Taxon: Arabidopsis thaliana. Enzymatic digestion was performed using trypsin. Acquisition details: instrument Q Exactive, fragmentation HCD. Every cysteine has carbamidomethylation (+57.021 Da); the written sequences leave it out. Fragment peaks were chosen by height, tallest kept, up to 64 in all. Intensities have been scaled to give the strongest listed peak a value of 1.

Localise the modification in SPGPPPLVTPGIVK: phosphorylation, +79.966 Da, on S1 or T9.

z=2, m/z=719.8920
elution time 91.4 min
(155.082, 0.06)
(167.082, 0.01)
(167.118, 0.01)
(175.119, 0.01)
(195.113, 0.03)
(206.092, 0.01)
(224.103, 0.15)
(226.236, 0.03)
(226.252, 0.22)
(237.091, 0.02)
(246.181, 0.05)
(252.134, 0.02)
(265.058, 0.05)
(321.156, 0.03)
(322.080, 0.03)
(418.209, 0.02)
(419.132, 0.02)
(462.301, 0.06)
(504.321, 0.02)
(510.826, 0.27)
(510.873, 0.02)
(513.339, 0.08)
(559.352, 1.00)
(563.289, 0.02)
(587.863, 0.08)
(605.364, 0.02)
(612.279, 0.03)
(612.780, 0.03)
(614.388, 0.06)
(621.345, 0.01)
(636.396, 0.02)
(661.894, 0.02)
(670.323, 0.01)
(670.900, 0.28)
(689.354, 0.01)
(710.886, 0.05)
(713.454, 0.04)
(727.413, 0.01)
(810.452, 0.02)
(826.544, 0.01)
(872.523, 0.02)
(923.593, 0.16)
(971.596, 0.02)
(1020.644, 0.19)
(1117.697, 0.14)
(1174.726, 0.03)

The modification is on S1: S(ph)PGPPPLVTPGIVK. On the basis of y10++ at 510.826, y11++ at 559.352 and y10 at 1020.644, the site that fits is S1, not T9.

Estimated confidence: almost certain
Marked peaks: 155.082 PG internal; 167.082 b2-H3PO4; 167.118 PP-CO internal; 195.113 PP internal; 224.103 b3-H3PO4; 246.181 y2; 252.134 PGP internal; 265.058 b2; 321.156 b4-H3PO4; 322.080 b3; 418.209 b5-H3PO4; 419.132 b4; 462.301 y9++; 504.321 PPPLV internal; 510.826 y10++; 513.339 y5; 559.352 y11++; 587.863 y12++; 605.364 PPPLVT internal; 614.388 y6; 670.900 prec-H3PO4++; 710.886 prec-H2O++; 713.454 y7; 727.413 b8-H3PO4; 826.544 y8; 923.593 y9; 1020.644 y10; 1117.697 y11; 1174.726 y12